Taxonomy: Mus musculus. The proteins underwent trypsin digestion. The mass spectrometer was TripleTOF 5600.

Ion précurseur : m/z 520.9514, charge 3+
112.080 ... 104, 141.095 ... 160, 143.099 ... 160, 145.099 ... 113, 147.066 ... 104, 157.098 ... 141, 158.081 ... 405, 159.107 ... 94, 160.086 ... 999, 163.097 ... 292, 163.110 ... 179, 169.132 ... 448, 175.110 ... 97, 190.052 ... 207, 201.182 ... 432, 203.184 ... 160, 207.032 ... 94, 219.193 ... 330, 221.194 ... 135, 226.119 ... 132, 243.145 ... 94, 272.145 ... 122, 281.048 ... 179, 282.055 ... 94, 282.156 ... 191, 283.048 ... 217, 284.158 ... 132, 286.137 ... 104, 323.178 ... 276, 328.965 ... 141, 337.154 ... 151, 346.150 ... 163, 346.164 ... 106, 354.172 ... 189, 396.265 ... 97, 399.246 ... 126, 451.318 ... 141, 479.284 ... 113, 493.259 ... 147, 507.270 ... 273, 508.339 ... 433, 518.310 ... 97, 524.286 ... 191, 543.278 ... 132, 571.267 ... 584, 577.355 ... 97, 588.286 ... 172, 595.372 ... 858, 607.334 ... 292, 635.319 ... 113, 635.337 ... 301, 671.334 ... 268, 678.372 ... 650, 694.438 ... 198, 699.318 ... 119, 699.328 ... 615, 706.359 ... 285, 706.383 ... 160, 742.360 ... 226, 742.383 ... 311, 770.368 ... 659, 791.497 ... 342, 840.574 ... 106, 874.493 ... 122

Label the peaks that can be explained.
595.37,y3+
770.37,b6+
699.33,b5+
571.27,b4+
508.34,y2+
791.50,y5+
706.36,b6-CH4SO+
507.27,b4-CH4SO+
671.33,a5+
190.05,b1+
694.44,y4+
282.16,b2-CH4SO+
346.15,b2+
451.32,y1+
284.16,internal PVS
286.14,b4++
577.36,y3-H2O+

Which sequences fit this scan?
[+42.0106]-M[+15.9949]RPQQAPVSGK[+304.2054] (99%)